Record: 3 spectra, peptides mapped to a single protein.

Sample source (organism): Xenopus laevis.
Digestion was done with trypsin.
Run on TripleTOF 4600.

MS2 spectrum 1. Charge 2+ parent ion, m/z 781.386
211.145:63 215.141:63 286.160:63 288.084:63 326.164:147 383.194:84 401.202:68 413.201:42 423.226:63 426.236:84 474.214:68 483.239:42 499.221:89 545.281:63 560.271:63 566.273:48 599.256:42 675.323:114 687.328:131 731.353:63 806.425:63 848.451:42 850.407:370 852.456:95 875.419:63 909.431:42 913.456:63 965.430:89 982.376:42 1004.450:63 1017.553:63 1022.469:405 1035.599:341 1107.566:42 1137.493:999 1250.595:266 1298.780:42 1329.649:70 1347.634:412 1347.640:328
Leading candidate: TIPIDGDYFTYTR
Conf.: almost certain, 99%
Peak annotations:
ion	m/z
internal-IP	211.145
b2	215.141
internal-DGD	288.084
internal-PIDG	383.194
y7-H2O^2	474.214
y6	850.407
b8	875.419
y7	965.430
y8-H2O	1004.450
b9	1022.469
y9	1137.493
y11	1347.634

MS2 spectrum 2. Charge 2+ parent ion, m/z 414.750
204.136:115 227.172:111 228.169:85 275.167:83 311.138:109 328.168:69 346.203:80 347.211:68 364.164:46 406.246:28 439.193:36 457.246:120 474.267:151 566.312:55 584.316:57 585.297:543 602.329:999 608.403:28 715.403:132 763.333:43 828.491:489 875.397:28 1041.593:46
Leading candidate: LIQQAAGK
Conf.: almost certain, 99%
Peak annotations:
ion	m/z
y2	204.136
b2	227.172
y3	275.167
y4	346.203
y5-NH3	457.246
y5	474.267
y6-NH3	585.297
y6	602.329
y7	715.403
p	828.491

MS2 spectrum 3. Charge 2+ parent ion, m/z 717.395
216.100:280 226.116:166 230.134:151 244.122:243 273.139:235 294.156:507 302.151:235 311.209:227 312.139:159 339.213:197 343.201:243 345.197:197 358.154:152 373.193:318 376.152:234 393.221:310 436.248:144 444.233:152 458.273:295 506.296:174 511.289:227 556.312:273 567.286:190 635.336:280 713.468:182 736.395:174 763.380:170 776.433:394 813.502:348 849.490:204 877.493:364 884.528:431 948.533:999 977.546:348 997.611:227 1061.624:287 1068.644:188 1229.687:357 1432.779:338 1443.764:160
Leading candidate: FGPALATGNVIVM(ox)K
Conf.: almost certain, 99%
Peak annotations:
ion	m/z
y2	294.156
b3	302.151
internal-LATG	343.201
a4	345.197
b4	373.193
y3	393.221
y4	506.296
internal-PALATG	511.289
y13-NH3^2	635.336
y7	776.433
y8	877.493
y9-CH4SO	884.528
y9	948.533
y10-CH4SO	997.611
y10	1061.624
y11-CH4SO	1068.644
y12	1229.687

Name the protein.
aldehyde dehydrogenase (NAD(+)) (aldh2.L, Q6DCT5).

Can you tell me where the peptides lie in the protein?
TIPIDGDYFTYTR (164-176), FGPALATGNVIVMK (200-213), LIQQAAGK (273-280).

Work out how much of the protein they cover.
The peptides cover 35 of the 521 residues, i.e. 7%.